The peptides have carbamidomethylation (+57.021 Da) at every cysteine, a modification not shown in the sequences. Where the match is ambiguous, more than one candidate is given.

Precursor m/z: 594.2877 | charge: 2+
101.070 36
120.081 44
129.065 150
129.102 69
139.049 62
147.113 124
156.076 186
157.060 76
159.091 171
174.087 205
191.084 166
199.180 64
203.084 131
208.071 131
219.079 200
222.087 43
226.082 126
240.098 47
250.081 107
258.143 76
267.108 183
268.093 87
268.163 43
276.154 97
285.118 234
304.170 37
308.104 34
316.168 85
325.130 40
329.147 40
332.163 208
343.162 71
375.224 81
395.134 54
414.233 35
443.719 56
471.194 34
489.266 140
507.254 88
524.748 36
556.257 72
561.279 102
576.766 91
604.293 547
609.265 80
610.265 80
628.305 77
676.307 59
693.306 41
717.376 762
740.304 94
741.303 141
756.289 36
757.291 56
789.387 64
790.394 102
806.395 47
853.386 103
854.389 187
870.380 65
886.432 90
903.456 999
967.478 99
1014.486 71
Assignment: [Acetyl]-NQWIDNVEK (99%)
PTMs: acetylation on the N-terminus
Bonds covered: 8 of 8
Protein: Vinculin (VCL, P18206)
Precursor neutral mass: 1186.561 Da
Order taken from the database: none
Fragment annotation:
101.070 Q immonium
129.065 a1
129.102 y1-H2O
147.113 y1
157.060 b1
159.091 W immonium
258.143 y2-H2O
267.108 b2-H2O
268.093 b2-NH3
276.154 y2
285.118 b2
329.147 int(DNV)
343.162 int(IDN)
375.224 y3
443.719 y7-NH3++
471.194 b3
489.266 y4
507.254 y8-H2O++
604.293 y5
717.376 y6
886.432 y7-NH3
903.456 y7
1014.486 y8-NH3

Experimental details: Material from Homo sapiens was analysed. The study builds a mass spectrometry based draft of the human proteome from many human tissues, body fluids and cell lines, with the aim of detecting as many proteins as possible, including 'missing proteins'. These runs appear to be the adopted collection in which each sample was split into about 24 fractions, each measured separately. Enzyme: trypsin. Fragmentation: HCD.